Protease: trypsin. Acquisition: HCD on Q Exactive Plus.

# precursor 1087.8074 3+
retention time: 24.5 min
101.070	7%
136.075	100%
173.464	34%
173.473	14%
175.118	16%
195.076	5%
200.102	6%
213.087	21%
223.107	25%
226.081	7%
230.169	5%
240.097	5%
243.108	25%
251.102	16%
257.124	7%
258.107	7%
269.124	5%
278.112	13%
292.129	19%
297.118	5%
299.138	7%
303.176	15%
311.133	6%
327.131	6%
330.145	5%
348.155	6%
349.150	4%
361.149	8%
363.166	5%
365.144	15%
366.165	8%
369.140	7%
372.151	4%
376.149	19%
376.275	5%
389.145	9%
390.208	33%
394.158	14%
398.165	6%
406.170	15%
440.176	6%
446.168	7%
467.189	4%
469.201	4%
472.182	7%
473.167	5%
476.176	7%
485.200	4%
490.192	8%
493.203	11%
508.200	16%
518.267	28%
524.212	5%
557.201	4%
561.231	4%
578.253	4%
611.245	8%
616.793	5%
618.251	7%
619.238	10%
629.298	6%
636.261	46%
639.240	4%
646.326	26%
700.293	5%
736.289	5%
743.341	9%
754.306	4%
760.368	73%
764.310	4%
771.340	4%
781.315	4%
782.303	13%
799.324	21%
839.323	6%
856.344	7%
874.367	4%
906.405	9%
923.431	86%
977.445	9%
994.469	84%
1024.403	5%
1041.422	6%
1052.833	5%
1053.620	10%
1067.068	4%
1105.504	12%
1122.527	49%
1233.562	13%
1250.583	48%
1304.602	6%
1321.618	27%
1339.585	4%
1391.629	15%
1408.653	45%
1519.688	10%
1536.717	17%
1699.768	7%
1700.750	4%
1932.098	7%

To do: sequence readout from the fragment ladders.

For the precursor at m/z 1087.8074 in charge state 3+, the neutral mass is 3260.400 Da.

The y series is read from the C-terminus and starts from water plus a proton (19.018):
y1 175.118: +156.100 = R
y2 303.176: +128.058 = Q
y3 390.208: +87.032 = S
y4 518.267: +128.059 = Q
y5 646.326: +128.059 = Q
y6 760.368: +114.042 = N
y7 923.431: +163.063 = Y
y8 994.469: +71.038 = A
y9 1122.527: +128.058 = Q
y10 1250.583: +128.056 = Q
y11 1321.618: +71.035 = A
y12 1408.653: +87.035 = S
y13 1536.717: +128.064 = Q
y14 1699.768: +163.051 = Y
From the final y ion to the full peptide (MH+): 1561.64 = a stretch of undetermined residues

Stepping through the b ions from the N-terminus, beginning from a proton (1.007):
b? 394.158: +393.151 = a stretch of undetermined residues
b? 508.200: +114.042 = N
b? 636.261: +128.061 = Q
b? 799.324: +163.063 = Y
b? 856.344: +57.020 = G
b? 1041.422: +185.078 = a gap (could be A + N, or G + Q, in either order)

b 1041.422 plus y 1699.768 differs from the neutral mass plus two protons by 521.22 = a stretch of undetermined residues

From these steps alone: {393.151}NQYG{185.078}{521.22}YQSAQQAYNQQSQR.

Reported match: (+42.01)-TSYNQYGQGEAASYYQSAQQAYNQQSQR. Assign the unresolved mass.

393.151: (+42.01)-TSY, 393.154 by calculation
185.078: QG, 185.080 by calculation
521.22: EAASY, 521.212 by calculation
Its calculated mass is 3260.403 Da, and the precursor gives 3260.400.

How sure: 99%
Matched peaks: Y immonium at 136.075, y7 at 923.431, y8 at 994.469, y6 at 760.368, y9 at 1122.527, y10 at 1250.583, b5 at 636.261, y12 at 1408.653, y3 at 390.208, y4 at 518.267, y11 at 1321.618, y5 at 646.326, internal NQ at 243.108, internal SY-CO at 223.107, b2-H2O at 213.087, b6 at 799.324, b3-H2O at 376.149, internal QY at 292.129, y13 at 1536.717, b4 at 508.200, y1 at 175.118, internal SY at 251.102, internal SYN at 365.144, y12-NH3 at 1391.629, internal YNQ at 406.170, y2 at 303.176, b3 at 394.158, y10-NH3 at 1233.562, internal YN at 278.112, b6-NH3 at 782.303, y9-NH3 at 1105.504, internal SYNQ at 493.203, b5-NH3 at 619.238, y13-NH3 at 1519.688, y7-NH3 at 906.405, y6-NH3 at 743.341, y8-NH3 at 977.445, b4-H2O at 490.192, a3 at 366.165, internal GEA at 258.107, internal QQ at 257.124, Q immonium at 101.070, b5-H2O at 618.251, internal YY-CO at 299.138, b7 at 856.344, y14 at 1699.768, y11-NH3 at 1304.602, y5-NH3 at 629.298, internal YY at 327.131, b9 at 1041.422, b7-NH3 at 839.323, internal AQ at 200.102, b9-NH3 at 1024.403, internal GEA-H2O at 240.097, internal QAY at 363.166, y10-H2O++ at 616.793, internal GQGE at 372.151, internal QYG at 349.150, internal ASYY at 485.200, b6-H2O at 781.315